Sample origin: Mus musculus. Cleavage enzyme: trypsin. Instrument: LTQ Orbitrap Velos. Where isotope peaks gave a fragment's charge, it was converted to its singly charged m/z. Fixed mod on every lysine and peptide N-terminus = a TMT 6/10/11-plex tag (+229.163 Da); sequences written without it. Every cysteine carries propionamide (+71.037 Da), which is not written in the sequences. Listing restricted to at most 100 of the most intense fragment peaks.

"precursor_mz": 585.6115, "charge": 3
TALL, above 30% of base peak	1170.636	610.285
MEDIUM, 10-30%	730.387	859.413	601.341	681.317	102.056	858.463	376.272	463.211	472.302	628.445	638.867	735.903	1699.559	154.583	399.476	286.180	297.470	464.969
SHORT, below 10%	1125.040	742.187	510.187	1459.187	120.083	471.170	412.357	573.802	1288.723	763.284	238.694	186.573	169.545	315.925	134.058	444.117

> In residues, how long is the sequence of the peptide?
Residues: 12.

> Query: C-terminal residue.
That is arginine (R).

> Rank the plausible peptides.
- ELEEETNAFNCR (almost certain)

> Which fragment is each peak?
immonium E 102.056
immonium F 120.083
y3 463.211
b2 472.302
b3 601.341
y4 610.285
y5 681.317
b4 730.387
b5 859.413

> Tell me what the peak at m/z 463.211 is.
m/z 463.211 represents y3, namely the last 3 residues (NCR), charge 1+.

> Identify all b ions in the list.
b2, b3, b4 and b5.